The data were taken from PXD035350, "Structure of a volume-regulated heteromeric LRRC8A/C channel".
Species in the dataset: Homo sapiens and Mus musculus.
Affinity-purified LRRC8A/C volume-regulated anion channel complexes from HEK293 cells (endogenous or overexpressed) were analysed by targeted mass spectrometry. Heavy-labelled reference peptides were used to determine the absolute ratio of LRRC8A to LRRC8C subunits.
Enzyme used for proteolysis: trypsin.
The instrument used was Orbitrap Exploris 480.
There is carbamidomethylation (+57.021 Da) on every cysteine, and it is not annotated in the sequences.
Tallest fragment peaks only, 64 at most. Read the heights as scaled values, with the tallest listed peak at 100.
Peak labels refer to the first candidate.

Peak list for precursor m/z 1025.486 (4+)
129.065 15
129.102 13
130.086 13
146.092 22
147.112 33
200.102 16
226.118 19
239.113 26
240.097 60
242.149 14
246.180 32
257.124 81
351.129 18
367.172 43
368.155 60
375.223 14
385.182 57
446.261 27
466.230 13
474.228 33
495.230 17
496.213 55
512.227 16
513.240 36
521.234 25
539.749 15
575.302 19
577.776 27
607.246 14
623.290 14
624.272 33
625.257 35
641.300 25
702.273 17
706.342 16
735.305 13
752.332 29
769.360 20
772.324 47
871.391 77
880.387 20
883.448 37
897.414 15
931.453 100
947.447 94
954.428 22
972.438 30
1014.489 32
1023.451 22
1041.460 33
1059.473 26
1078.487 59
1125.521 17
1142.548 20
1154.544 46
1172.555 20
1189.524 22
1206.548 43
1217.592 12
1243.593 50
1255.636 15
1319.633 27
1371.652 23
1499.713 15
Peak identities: 147.112 (y1 +K), 246.180 (y2 +V), 375.223 (y3 +E), 446.261 (y4 +A), 575.302 (y5 +E), 706.342 (y6 +M), 931.453 (y8 +PQ), 466.230 (y8^2+), 1078.487 (y9 +M(+15.99)), 539.749 (y9^2+), 1206.548 (y10 +Q), 1319.633 (y11 +L), 367.172 (b3 +TQH), 496.213 (b4 +E), 625.257 (b5 +E), 772.324 (b6 +F), 871.391 (b7 +V), 972.438 (b8 +T), 1059.473 (b9 +S), 1172.555 (b10 +L), 1243.593 (b11 +A), 1371.652 (b12 +Q), 1499.713 (b13 +Q), 129.102 (y1-H2O), 130.086 (y1-NH3), 1014.489 (y9-CH4SO), 1142.548 (y10-CH4SO), 1189.524 (y10-NH3), 1255.636 (y11-CH4SO), 240.097 (b4-NH3^2+), 607.246 (b5-H2O), 954.428 (b8-H2O), 1041.460 (b9-H2O), 521.234 (b9-H2O^2+), 1154.544 (b10-H2O), 577.776 (b10-H2O^2+), 1125.521 (b19-H2O^2+), 200.102 (internal-AQ), 226.118 (internal-PQ), 242.149 (internal-QL), 257.124 (internal-QQ), 385.182 (internal-QQQ), 513.240 (internal-QQQQ)
First choice: TQHEEFVTSLAQQQQQQQQQQQQLQM(+15.99)PQMEAEVK
Chance of being right: 75%
Also possible: TQHEEFVTSLAQQQQQQQQQQQQLQMPQM(+15.99)EAEVK - 20%
Protein's organism: Homo sapiens